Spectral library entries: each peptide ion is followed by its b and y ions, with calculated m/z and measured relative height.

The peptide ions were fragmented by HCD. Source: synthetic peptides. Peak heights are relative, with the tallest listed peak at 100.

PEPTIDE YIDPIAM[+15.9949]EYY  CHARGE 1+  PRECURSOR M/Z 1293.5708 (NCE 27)
182.0812 3 y1
277.1547 4 b2
345.1445 6 y2
392.1816 26 b3
474.1871 8 y3
489.2344 25 b4
602.3184 20 b5
621.2225 21 y4
673.3555 28 b6
692.2596 20 y5
820.3909 47 b7
902.3964 100 y7
949.4335 58 b8
1017.4234 20 y8
1112.4968 37 b9

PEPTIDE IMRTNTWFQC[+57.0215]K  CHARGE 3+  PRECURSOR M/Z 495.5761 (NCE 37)
147.1128 20 y1
201.1201 12 b3^2+
245.1318 5 b2
291.6389 2 y4^2+
307.1435 100 y2
401.2329 9 b3
435.2020 14 y3
502.2806 5 b4
582.2704 65 y4
616.3235 33 b5
620.7982 3 y9^2+
686.3185 11 y10^2+
717.3712 29 b6
768.3497 10 y5
903.4506 4 b7

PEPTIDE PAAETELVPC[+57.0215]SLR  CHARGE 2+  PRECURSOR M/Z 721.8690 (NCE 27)
169.0972 20 b2
175.1190 2 y1
240.1343 19 b3
288.2030 1 y2
369.1768 26 b4
375.2350 1 y3
470.2245 8 b5
535.2657 2 y4
599.2672 14 b6
632.3185 100 y5
712.3512 23 b7
731.3868 31 y6
811.4196 21 b8
844.4709 28 y7
973.5135 24 y8
1068.5031 2 b10
1074.5612 37 y9
1203.6038 17 y10
1274.6409 27 y11
1345.6780 10 y12

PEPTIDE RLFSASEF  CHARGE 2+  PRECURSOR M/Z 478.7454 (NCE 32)
166.0863 100 y1
270.1924 3 b2
295.1288 1 y2
417.2609 9 b3
504.2929 18 b4
575.3300 38 b5
662.3621 41 b6
791.4046 82 b7

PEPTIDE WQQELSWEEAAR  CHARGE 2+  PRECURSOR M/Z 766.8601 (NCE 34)
175.1190 32 y1
246.1561 9 y2
315.1452 42 b2
317.1932 28 y3
443.2037 9 b3
446.2358 30 y4
481.2405 3 y8^2+
572.2463 5 b4
575.2784 35 y5
685.3304 2 b5
761.3577 41 y6
848.3897 90 y7
961.4738 62 y8
1090.5164 53 y9
1218.5750 100 y10
1346.6335 10 y11

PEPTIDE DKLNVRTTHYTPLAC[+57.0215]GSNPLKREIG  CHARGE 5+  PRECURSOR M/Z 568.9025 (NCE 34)
189.1234 3 y2
244.1292 10 b2
355.8648 9 b9^3+
357.2133 5 b3
358.2267 1 y6^2+
406.7531 22 y7^2+
410.2193 10 b10^3+
410.8802 5 y11^3+
443.9019 34 b11^3+
463.7745 5 y8^2+
464.7642 4 b8^2+
471.2562 2 b4
472.2539 2 y13^3+
474.2671 17 y4
476.2528 12 b12^3+
504.6048 32 y14^3+
507.2906 4 y9^2+
513.9474 2 b13^3+
533.2936 100 b9^2+
535.8013 19 y10^2+
538.2874 3 y15^3+
570.3246 3 b5
602.3621 19 y5
614.8253 21 b10^2+
615.8166 39 y11^2+
651.3351 56 y12^2+
665.3491 19 b11^2+
707.8772 18 y13^2+
713.8755 3 b12^2+
715.4461 6 y6
756.4036 37 y14^2+
770.4175 5 b13^2+
805.9361 3 b14^2+
806.9274 3 y15^2+
812.4988 26 y7
926.5418 5 y8
928.5211 3 b8
1013.5738 3 y9
1065.5800 2 b9
1070.5953 6 y10

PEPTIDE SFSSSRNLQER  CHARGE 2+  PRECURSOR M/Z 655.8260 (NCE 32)
175.1190 100 y1
235.1077 53 b2
304.1616 8 y2
322.1397 14 b3
432.2201 11 y3
451.7438 6 y7^2+
495.2598 9 y8^2+
504.2489 6 b9^2+
538.7758 12 y9^2+
545.3042 16 y4
652.3049 11 b6
659.3471 33 y5
766.3478 11 b7
879.4319 18 b8
1007.4905 20 b9
1136.5331 58 b10

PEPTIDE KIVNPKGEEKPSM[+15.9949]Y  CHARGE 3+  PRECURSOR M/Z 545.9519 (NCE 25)
182.0812 9 y1
242.1863 6 b2
329.1166 2 y2
340.7263 13 b6^2+
341.2547 4 b3
416.1486 2 y3
433.7584 7 b8^2+
455.2976 6 b4
478.7051 3 y8^2+
498.2797 4 b9^2+
513.2014 10 y4
542.7526 3 y9^2+
552.3504 3 b5
562.3271 12 b10^2+
591.2790 16 y10^2+
641.2963 2 y5
648.3005 11 y11^2+
654.3695 5 b12^2+
680.4454 5 b6
697.8347 77 y12^2+
727.8872 7 b13^2+
754.3767 100 y13^2+
770.3389 6 y6
956.4030 25 y8

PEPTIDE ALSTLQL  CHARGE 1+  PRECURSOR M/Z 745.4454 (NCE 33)
185.1284 72 b2
260.1605 100 y2
272.1605 26 b3
373.2082 68 b4
486.2922 38 b5

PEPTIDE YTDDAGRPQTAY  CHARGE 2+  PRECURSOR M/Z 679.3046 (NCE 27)
182.0812 21 y1
253.1183 16 y2
265.1183 45 b2
354.1660 5 y3
380.1452 7 b3
495.1722 14 b4
502.7253 6 b9^2+
553.2491 16 b10^2+
566.2093 6 b5
579.2773 20 y5
588.7676 17 b11^2+
597.7729 4 y11^2+
623.2308 1 b6
735.3784 6 y6
779.3318 35 b7
792.3999 53 y7
863.4370 37 y8
876.3846 1 b8
978.4639 31 y9
1004.4432 18 b9
1093.4908 100 y10
1105.4908 12 b10
1176.5280 13 b11
1194.5386 29 y11

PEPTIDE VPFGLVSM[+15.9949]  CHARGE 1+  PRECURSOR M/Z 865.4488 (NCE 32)
166.0532 9 y1
197.1284 14 b2
253.0853 29 y2
344.1969 5 b3
352.1537 10 y3
401.2183 23 b4
514.3024 100 b5
613.3708 38 b6
700.4028 4 b7
766.3804 20 y7

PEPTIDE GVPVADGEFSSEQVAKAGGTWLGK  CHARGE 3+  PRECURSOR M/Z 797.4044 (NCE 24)
759.8992 8 y15^2+
789.4254 15 y8
833.4334 15 y16^2+
926.4654 38 y18^2+
983.9789 46 y19^2+
1019.4974 100 y20^2+
1069.0316 15 y21^2+
1117.5580 38 y22^2+

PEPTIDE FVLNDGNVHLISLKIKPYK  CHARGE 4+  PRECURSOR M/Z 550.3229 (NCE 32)
147.1128 30 y1
247.1441 63 b2
310.1761 6 y2
360.2282 6 b3
388.7551 6 y6^2+
407.2289 59 y3
488.8131 7 y8^2+
535.3239 18 y4
537.3311 14 y14^3+
545.3552 7 y9^2+
575.6735 23 y15^3+
601.8972 7 y10^2+
613.6877 24 y16^3+
648.4079 17 y5
651.3824 51 y17^3+
670.4266 48 y11^2+
719.9609 17 y12^2+
776.5029 10 y6
776.9823 10 y13^2+
805.4930 56 y14^2+
863.0065 93 y15^2+
920.0280 100 y16^2+
976.6190 27 y8
1089.7030 21 y9
1202.7871 14 y10
1339.8461 10 y11